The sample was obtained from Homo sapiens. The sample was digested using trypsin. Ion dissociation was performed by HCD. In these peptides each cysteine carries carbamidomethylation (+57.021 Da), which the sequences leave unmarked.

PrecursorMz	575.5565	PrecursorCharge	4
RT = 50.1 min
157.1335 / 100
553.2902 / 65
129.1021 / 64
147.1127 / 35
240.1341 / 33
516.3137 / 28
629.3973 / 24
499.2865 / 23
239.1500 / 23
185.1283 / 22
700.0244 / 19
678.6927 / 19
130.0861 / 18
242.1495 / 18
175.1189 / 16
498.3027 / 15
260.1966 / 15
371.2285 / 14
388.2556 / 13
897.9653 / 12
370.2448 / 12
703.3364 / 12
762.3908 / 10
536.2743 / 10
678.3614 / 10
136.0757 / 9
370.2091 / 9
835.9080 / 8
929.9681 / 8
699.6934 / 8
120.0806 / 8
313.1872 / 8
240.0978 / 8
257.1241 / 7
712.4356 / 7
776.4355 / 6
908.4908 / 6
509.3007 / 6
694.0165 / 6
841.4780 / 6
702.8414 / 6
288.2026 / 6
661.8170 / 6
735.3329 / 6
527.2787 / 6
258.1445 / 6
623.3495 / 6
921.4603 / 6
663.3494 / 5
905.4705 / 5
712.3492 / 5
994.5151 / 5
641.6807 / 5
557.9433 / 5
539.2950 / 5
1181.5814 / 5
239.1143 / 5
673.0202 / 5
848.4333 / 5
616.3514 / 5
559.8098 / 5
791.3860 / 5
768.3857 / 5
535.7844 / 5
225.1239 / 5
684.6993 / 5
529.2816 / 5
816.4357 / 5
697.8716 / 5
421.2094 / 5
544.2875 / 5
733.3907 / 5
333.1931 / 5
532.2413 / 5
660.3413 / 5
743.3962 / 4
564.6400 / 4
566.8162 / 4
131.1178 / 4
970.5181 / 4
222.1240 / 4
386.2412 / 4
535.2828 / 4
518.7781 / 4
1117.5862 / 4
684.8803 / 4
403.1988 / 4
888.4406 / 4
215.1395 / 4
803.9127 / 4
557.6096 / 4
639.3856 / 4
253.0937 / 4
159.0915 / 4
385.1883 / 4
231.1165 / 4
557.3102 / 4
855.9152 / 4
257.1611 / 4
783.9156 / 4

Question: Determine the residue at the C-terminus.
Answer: That is lysine (K).

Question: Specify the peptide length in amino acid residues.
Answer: Number of residues: 18.

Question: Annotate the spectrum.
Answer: y1+ +K at 147.1127, y2+ +I at 260.1966, y3+ +Q at 388.2556, y4+ +Q at 516.3137, y5+ +I at 629.3973, y6+ +M[Oxidation] at 776.4355, y7+ +E at 905.4705, y9+ +FE at 1181.5814, y12++ +KEK at 783.9156, y13++ +E at 848.4333, y14++ +Y at 929.9681, y17+++ +LQK at 743.3962, b2+ +AL at 185.1283, b3+ +Q at 313.1872, b6+ +KYE at 733.3907, b9++ +KEK at 559.8098, b11++ +FE at 697.8716, b12++ +E at 762.3908, b13++ +M[Oxidation] at 835.9080, b13+++ at 557.6096, y1-H2O+ at 129.1021, y1-NH3+ at 130.0861, y3-H2O+ at 370.2448, y3-NH3+ at 371.2285, y4-H2O+ at 498.3027, y4-NH3+ at 499.2865, y6-CH4SO+ at 712.4356, y7-CH4SO+ at 841.4780, y7-NH3+ at 888.4406, y8-CH4SO+ at 970.5181, y9-CH4SO+ at 1117.5862, y13-CH4SO++ at 816.4357, y14-CH4SO++ at 897.9653, y14-NH3++ at 921.4603, a2+ at 157.1335, IQQ internal at 370.2091, KEK internal at 386.2412, KYE-H2O internal at 403.1988, KYE internal at 421.2094, imm. F at 120.0806, imm. Y at 136.0757, b13+++ 13C at 557.9433

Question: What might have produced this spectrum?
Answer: ALQKYEKEKFEEM[Oxidation]IQQIK
Probability: 99%

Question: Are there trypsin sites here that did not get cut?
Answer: Cleavage did not occur after K4, K7 and K9; the total is 3.

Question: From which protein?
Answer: T-complex protein 1 subunit epsilon (CCT5, P48643), residues 276 to 293.

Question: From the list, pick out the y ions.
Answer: y1, y2, y3, y4, y5, y6, y7, y9, y12, y13, y14 and y17.